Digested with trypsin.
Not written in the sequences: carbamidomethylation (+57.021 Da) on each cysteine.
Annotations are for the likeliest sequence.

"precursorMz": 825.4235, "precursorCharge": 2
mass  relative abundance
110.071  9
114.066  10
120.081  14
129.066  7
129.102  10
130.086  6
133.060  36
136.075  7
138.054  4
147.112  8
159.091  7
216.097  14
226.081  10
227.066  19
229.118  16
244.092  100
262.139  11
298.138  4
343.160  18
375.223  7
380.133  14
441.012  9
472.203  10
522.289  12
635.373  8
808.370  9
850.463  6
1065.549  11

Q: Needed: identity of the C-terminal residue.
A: The residue is lysine (K).

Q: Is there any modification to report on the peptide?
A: Nope.

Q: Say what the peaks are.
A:
mz,ion
120.081,immonium F
129.102,y1-18
130.086,y1-17
147.112,y1
216.097,a2
226.081,b2-18
227.066,b2-17
229.118,int. VE
244.092,b2
262.139,y2
343.160,b3
375.223,y3
472.203,b4
522.289,y4
635.373,y5
850.463,y8
1065.549,y10

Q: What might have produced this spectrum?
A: DQVEINTGSALFIDK, probability 0.99

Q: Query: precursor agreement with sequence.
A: Theoretical m/z = 825.4227, thus error = +1.0 ppm.